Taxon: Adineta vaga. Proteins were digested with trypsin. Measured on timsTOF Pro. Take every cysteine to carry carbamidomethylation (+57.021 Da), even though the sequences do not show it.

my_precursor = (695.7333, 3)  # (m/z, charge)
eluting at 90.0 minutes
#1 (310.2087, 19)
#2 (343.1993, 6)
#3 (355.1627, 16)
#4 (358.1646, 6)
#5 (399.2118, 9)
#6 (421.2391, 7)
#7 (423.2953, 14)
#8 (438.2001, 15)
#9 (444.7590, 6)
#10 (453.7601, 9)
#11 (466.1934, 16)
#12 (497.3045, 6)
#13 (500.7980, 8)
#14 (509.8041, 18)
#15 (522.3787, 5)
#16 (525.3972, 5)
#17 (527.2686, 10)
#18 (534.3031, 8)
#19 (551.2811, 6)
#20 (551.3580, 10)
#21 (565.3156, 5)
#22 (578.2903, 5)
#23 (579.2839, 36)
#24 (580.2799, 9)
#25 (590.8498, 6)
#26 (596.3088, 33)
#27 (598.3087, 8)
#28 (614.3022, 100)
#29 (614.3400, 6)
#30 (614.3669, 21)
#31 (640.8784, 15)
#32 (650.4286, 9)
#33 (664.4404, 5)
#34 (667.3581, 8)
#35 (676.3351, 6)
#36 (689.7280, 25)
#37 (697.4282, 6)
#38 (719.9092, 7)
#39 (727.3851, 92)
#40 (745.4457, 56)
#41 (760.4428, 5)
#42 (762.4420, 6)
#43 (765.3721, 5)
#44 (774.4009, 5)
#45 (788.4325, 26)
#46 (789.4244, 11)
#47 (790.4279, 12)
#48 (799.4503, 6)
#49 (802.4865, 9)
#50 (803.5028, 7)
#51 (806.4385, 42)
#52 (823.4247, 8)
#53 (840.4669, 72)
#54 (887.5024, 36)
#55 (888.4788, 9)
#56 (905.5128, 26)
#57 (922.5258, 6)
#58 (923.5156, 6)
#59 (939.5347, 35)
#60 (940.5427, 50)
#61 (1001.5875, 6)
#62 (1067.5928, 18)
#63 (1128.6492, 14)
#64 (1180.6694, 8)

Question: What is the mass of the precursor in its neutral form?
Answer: It is 2084.178 Da, since (m/z − 1.00728) × 3 gives that value.

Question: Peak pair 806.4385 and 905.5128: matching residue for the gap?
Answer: Between the peaks lies a gap of 99.0743, matching valine (V), for which the residue mass is 99.0684.

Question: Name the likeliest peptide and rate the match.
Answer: {"QPEQLPIVLQVLLSQSHR": "99%"}

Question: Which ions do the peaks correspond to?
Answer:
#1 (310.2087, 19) ?
#2 (343.1993, 6) ?
#3 (355.1627, 16) b3
#4 (358.1646, 6) ?
#5 (399.2118, 9) y3
#6 (421.2391, 7) ?
#7 (423.2953, 14) int. LPIV
#8 (438.2001, 15) ?
#9 (444.7590, 6) ?
#10 (453.7601, 9) ?
#11 (466.1934, 16) b4-NH3
#12 (497.3045, 6) ?
#13 (500.7980, 8) ?
#14 (509.8041, 18) ?
#15 (522.3787, 5) ?
#16 (525.3972, 5) ?
#17 (527.2686, 10) y4
#18 (534.3031, 8) y9++
#19 (551.2811, 6) ?
#20 (551.3580, 10) int. PIVLQ
#21 (565.3156, 5) ?
#22 (578.2903, 5) b5-H2O
#23 (579.2839, 36) b5-NH3
#24 (580.2799, 9) ?
#25 (590.8498, 6) y10++
#26 (596.3088, 33) b5
#27 (598.3087, 8) ?
#28 (614.3022, 100) y5
#29 (614.3400, 6) ?
#30 (614.3669, 21) ?
#31 (640.8784, 15) ?
#32 (650.4286, 9) int. PIVLQV
#33 (664.4404, 5) ?
#34 (667.3581, 8) ?
#35 (676.3351, 6) b6-NH3
#36 (689.7280, 25) precursor-H2O+++
#37 (697.4282, 6) ?
#38 (719.9092, 7) ?
#39 (727.3851, 92) y6
#40 (745.4457, 56) y13++
#41 (760.4428, 5) ?
#42 (762.4420, 6) ?
#43 (765.3721, 5) ?
#44 (774.4009, 5) ?
#45 (788.4325, 26) b7-H2O
#46 (789.4244, 11) b7-NH3
#47 (790.4279, 12) b7-NH3 M+1
#48 (799.4503, 6) ?
#49 (802.4865, 9) ?
#50 (803.5028, 7) ?
#51 (806.4385, 42) b7
#52 (823.4247, 8) ?
#53 (840.4669, 72) y7
#54 (887.5024, 36) b8-H2O
#55 (888.4788, 9) b8-NH3
#56 (905.5128, 26) b8
#57 (922.5258, 6) y8-NH3
#58 (923.5156, 6) ?
#59 (939.5347, 35) y8
#60 (940.5427, 50) ?
#61 (1001.5875, 6) ?
#62 (1067.5928, 18) y9
#63 (1128.6492, 14) b10-H2O
#64 (1180.6694, 8) y10

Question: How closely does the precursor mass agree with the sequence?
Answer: Against the calculated m/z of 695.7320, the error is +1.8 ppm.

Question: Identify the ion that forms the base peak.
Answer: The peak at m/z 614.3022 is y5: the last 5 residues (SQSHR), charge 1+.